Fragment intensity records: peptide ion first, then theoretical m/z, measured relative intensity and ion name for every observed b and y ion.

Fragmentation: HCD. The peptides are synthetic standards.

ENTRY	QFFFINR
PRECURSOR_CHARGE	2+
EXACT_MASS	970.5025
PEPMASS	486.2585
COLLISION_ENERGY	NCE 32
No.  m/z  Abund [%]  Annotation
1  175.119  29  y(1)
2  275.161  2  y(4)^2
3  276.134  13  b(2)
4  289.162  30  y(2)
5  348.695  6  y(5)^2
6  402.246  66  y(3)
7  423.203  7  b(3)
8  549.314  72  y(4)
9  683.355  1  b(5)
10  696.383  100  y(5)
11  797.398  1  b(6)
12  843.451  10  y(6)
END

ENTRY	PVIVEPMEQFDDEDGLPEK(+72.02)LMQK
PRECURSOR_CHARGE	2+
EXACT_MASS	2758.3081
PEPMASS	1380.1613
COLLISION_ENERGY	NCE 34
No.  m/z  Abund [%]  Annotation
1  197.128  100  b(2)
2  275.171  9  y(2)
3  310.213  91  b(3)
4  406.212  13  y(3)
5  409.281  24  b(4)
6  519.296  10  y(4)
7  538.324  20  b(5)
8  719.412  12  y(5)
9  945.507  56  y(7)
10  1115.613  13  y(9)
END

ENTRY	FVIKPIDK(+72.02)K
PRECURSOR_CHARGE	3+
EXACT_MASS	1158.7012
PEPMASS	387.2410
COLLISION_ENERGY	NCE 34
No.  m/z  Abund [%]  Annotation
1  147.113  7  y(1)
2  247.144  6  b(2)
3  336.700  12  y(5)^2
4  347.229  71  y(2)
5  400.747  5  y(6)^2
6  462.256  40  y(3)
7  575.340  16  y(4)
8  672.393  100  y(5)
9  800.488  12  y(6)
10  913.572  2  y(7)
END

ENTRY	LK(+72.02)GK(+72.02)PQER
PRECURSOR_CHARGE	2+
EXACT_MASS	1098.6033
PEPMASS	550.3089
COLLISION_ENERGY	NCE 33
No.  m/z  Abund [%]  Annotation
1  175.119  23  y(1)
2  304.162  4  y(2)
3  314.207  15  b(2)
4  365.198  1  y(5)^2
5  371.229  3  b(3)
6  432.220  3  y(3)
7  493.767  18  y(7)^2
8  529.273  43  y(4)
9  571.345  2  b(4)
10  729.389  7  y(5)
11  786.410  100  y(6)
12  986.527  13  y(7)
END

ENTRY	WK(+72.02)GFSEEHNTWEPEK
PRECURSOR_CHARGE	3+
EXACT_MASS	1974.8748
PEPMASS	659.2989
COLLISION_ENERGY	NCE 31
No.  m/z  Abund [%]  Annotation
1  147.113  52  y(1)
2  276.155  11  y(2)
3  373.208  100  y(3)
4  387.203  24  b(2)
5  444.224  9  b(3)
6  502.251  14  y(4)
7  520.743  9  y(8)^2
8  537.238  1  b(8)^2
9  585.265  3  y(9)^2
10  594.259  3  b(9)^2
11  644.783  5  b(10)^2
12  688.330  10  y(5)
13  693.302  7  y(11)^2
14  737.823  1  b(11)^2
15  766.836  8  y(12)^2
16  789.378  11  y(6)
17  795.347  47  y(13)^2
18  802.344  2  b(12)^2
19  807.367  2  b(6)
20  895.405  19  y(14)^2
21  903.421  14  y(7)
22  915.392  1  b(14)^2
23  936.410  3  b(7)
24  1040.480  7  y(8)
25  1073.469  1  b(8)
26  1169.522  5  y(9)
27  1187.512  3  b(9)
28  1288.559  2  b(10)
29  1298.565  2  y(10)
30  1385.597  2  y(11)
31  1474.639  1  b(11)
32  1589.687  1  y(13)
33  1700.734  1  b(13)
END

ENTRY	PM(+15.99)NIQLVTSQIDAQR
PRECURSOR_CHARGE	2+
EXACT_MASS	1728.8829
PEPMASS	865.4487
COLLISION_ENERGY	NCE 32
No.  m/z  Abund [%]  Annotation
1  175.119  34  y(1)
2  245.095  72  b(2)
3  303.178  6  y(2)
4  359.138  66  b(3)
5  374.215  34  y(3)
6  409.212  1  y(7)^2
7  472.222  46  b(4)
8  489.242  30  y(4)
9  600.281  21  b(5)
10  602.326  12  y(5)
11  713.365  31  b(6)
12  730.384  15  y(6)
13  812.433  6  b(7)
14  817.416  26  y(7)
15  918.464  100  y(8)
16  1000.513  5  b(9)
17  1017.532  80  y(9)
18  1128.572  1  b(10)
19  1130.616  54  y(10)
20  1241.656  14  b(11)
21  1258.675  63  y(11)
22  1356.683  2  b(12)
23  1371.759  10  y(12)
24  1427.720  1  b(13)
25  1485.802  17  y(13)
26  1632.837  2  y(14)
END

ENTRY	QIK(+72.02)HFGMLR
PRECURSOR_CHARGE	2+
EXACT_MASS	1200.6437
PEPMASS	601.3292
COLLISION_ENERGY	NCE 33
No.  m/z  Abund [%]  Annotation
1  175.119  100  y(1)
2  242.150  12  b(2)
3  288.203  15  y(2)
4  380.700  34  y(6)^2
5  442.266  9  b(3)
6  476.265  48  y(4)
7  480.758  25  y(7)^2
8  579.325  5  b(4)
9  623.333  81  y(5)
10  760.392  88  y(6)
11  960.508  65  y(7)
END

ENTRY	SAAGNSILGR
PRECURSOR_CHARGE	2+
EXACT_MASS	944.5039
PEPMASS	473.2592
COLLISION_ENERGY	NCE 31
No.  m/z  Abund [%]  Annotation
1  159.076  100  b(2)
2  175.119  72  y(1)
3  230.114  23  b(3)
4  232.140  43  y(2)
5  287.135  4  b(4)
6  330.195  3  y(6)^2
7  345.224  37  y(3)
8  458.309  13  y(4)
9  545.341  25  y(5)
10  601.294  1  b(7)
11  659.383  19  y(6)
12  714.378  5  b(8)
13  716.405  60  y(7)
14  787.442  98  y(8)
END

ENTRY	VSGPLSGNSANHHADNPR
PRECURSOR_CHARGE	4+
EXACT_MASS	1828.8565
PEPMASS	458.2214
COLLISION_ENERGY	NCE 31
No.  m/z  Abund [%]  Annotation
1  175.119  37  y(1)
2  187.108  36  b(2)
3  244.129  6  b(3)
4  272.172  26  y(2)
5  341.182  11  b(4)
6  386.215  60  y(3)
7  423.702  22  y(7)^2
8  454.266  10  b(5)
9  459.540  5  y(13)^3
10  480.723  5  y(8)^2
11  482.224  6  b(15)^3
12  501.242  11  y(4)
13  516.242  11  y(9)^2
14  520.238  4  b(16)^3
15  529.585  12  y(15)^3
16  559.758  13  y(10)^2
17  561.270  4  b(12)^2
18  572.279  30  y(5)
19  577.603  5  y(17)^3
20  598.320  3  b(7)
21  616.779  17  y(11)^2
22  645.290  100  y(12)^2
23  688.806  84  y(13)^2
24  709.338  36  y(6)
25  745.348  37  y(14)^2
26  793.875  8  y(15)^2
27  846.397  8  y(7)
28  960.439  1  y(8)
29  1118.509  6  y(10)
30  1232.552  4  y(11)
END

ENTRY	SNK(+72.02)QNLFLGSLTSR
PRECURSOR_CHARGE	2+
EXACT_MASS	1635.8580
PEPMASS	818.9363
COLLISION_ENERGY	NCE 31
No.  m/z  Abund [%]  Annotation
1  175.119  40  y(1)
2  202.082  15  b(2)
3  262.151  18  y(2)
4  363.199  21  y(3)
5  402.198  82  b(3)
6  476.283  37  y(4)
7  530.257  77  b(4)
8  554.311  19  y(10)^2
9  563.315  14  y(5)
10  620.336  100  y(6)
11  644.300  17  b(5)
12  733.420  52  y(7)
13  757.384  10  b(6)
14  880.489  35  y(8)
15  1017.536  5  b(8)
16  1074.558  3  b(9)
17  1235.674  1  y(11)
18  1375.722  4  b(12)
END

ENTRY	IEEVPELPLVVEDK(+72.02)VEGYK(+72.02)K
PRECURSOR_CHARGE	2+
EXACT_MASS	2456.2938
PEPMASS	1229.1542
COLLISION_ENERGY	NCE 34
No.  m/z  Abund [%]  Annotation
1  147.113  3  y(1)
2  243.134  100  b(2)
3  347.229  23  y(2)
4  372.177  82  b(3)
5  471.245  8  b(4)
6  510.292  4  y(3)
7  567.314  22  y(4)
8  696.356  20  y(5)
9  697.340  10  b(6)
10  795.425  11  y(6)
11  810.424  2  b(7)
12  907.477  1  b(8)
13  995.541  16  y(7)
14  1110.568  12  y(8)
15  1239.610  16  y(9)
16  1338.679  21  y(10)
17  1437.747  10  y(11)
18  1550.831  3  y(12)
19  1647.884  25  y(13)
20  1760.968  3  y(14)
21  1761.952  3  b(15)
22  1987.063  5  y(16)
END